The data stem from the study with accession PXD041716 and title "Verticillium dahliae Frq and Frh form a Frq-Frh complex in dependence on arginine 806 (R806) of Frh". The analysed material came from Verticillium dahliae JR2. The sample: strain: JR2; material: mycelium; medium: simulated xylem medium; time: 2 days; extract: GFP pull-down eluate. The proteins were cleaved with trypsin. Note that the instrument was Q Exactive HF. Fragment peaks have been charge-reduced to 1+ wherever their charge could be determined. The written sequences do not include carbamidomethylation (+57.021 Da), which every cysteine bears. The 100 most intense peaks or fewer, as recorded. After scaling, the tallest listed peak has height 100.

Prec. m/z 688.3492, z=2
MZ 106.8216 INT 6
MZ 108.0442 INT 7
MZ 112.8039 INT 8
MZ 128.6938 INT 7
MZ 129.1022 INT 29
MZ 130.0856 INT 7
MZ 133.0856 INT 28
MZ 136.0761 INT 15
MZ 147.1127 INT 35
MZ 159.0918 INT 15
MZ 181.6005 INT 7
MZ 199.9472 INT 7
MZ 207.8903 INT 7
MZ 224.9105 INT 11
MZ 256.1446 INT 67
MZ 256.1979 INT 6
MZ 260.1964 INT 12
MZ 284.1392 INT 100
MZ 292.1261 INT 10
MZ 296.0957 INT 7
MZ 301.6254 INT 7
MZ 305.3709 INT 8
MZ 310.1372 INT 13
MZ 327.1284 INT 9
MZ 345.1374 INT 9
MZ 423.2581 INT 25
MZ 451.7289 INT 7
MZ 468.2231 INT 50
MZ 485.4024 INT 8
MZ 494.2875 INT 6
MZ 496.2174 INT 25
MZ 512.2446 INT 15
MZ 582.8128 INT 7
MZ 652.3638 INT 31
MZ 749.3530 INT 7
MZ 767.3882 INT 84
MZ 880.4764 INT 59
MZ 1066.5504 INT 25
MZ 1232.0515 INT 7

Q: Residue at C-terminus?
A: Residue: lysine (K).

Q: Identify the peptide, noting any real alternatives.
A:
- [Gln->pyro-Glu]-QTPWLDGTAYLK [almost certain]

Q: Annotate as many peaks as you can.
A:
y1-H2O 129.1022
y1-NH3 130.0856
imm. Y 136.0761
y1 147.1127
imm. W 159.0918
internal-PW-CO 256.1446
y2 260.1964
internal-PW 284.1392
b3-H2O 292.1261
b3 310.1372
internal-DGTA 345.1374
y3 423.2581
a4 468.2231
y4 494.2875
b4 496.2174
internal-PWLD 512.2446
y6 652.3638
y7 767.3882
y8 880.4764
y9 1066.5504

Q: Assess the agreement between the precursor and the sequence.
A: The expected m/z is 688.3483, making the error +1.4 ppm.

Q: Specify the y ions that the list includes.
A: y1, y2, y3, y4, y6, y7, y8 and y9.